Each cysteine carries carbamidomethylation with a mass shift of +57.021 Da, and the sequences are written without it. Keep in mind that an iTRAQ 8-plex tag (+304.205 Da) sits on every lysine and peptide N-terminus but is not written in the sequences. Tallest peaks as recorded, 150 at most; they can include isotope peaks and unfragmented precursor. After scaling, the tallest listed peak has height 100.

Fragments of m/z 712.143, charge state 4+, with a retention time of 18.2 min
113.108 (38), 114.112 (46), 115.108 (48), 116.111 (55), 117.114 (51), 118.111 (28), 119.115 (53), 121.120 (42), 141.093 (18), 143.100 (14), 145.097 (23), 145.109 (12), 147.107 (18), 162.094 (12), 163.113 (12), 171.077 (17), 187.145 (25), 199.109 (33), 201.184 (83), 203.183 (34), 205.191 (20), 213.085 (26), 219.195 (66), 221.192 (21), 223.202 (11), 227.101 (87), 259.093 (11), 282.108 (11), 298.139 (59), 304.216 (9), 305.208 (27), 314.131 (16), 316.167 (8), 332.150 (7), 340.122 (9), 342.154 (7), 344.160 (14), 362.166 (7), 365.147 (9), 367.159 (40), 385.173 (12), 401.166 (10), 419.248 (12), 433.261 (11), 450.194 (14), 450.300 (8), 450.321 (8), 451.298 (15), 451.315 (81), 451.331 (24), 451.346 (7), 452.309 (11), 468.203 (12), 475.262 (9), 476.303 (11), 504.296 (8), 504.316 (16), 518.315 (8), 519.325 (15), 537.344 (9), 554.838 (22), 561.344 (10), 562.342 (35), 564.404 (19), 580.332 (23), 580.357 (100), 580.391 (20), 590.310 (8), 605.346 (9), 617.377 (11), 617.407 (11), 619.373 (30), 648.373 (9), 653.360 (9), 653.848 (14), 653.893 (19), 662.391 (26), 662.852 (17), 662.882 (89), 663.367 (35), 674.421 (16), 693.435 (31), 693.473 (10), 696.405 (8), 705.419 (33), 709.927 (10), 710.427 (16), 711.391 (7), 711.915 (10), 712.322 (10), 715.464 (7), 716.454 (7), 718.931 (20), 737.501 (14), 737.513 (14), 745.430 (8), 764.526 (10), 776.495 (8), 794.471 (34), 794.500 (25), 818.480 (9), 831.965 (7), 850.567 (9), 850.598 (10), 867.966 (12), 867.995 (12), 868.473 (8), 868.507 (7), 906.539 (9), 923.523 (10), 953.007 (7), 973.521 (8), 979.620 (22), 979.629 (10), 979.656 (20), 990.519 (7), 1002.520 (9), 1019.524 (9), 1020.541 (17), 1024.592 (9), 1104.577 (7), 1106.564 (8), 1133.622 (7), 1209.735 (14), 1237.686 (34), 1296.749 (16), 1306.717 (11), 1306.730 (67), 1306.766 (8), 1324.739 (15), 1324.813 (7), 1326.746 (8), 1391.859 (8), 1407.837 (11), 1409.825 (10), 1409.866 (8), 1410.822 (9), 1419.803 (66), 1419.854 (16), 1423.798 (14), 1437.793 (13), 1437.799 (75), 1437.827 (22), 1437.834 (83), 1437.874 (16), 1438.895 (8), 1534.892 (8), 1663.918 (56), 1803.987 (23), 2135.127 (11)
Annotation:
451.32 y1 +K
580.36 y2 +E
693.44 y3 +I
794.50 y4 +T
923.52 y5 +E
1024.59 y6 +T
737.51 b1 +K
850.60 b2 +L
979.63 b3 +E
554.84 b4(2+) +E
619.37 b5(2+) +E
1324.74 b6 +S
662.88 b6(2+)
1437.83 b7 +L
1534.89 b8 +P
1663.92 b9 +E
868.00 b10(2+) +A
1133.62 b15(2+)
562.34 y2-18
1306.73 b6-18
1419.85 b7-18
710.43 b7-18(2+)
1803.99 b11-18
953.01 b12-18(2+)
2135.13 b14-18
1296.75 a6
298.14 internal PEA
385.17 internal PEAS
305.21 cleaved tag
113.11 reporter
114.11 reporter
115.11 reporter
116.11 reporter
117.11 reporter
118.11 reporter
119.12 reporter
121.12 reporter
Sequence: KLEEESLPEASTETIEK, firm
Modifications: only the fixed ones | Chemical formula: C103[13C]21H209N28[15N]3O43 | Calculated mass: 2844.5736 Da | Explained intensity: 41% | Neutral mass: 2844.543 Da | Order taken from the database: none

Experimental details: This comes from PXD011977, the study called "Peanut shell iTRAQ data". The origin of the sample is Arachis hypogaea. Sample conditions: run type: fraction series; material: shell; extract: high-pH reversed-phase peptide fraction; itraq channels: mixed treatment conditions. Proteins were cut into peptides with trypsin. MS/MS acquired on TripleTOF 5600.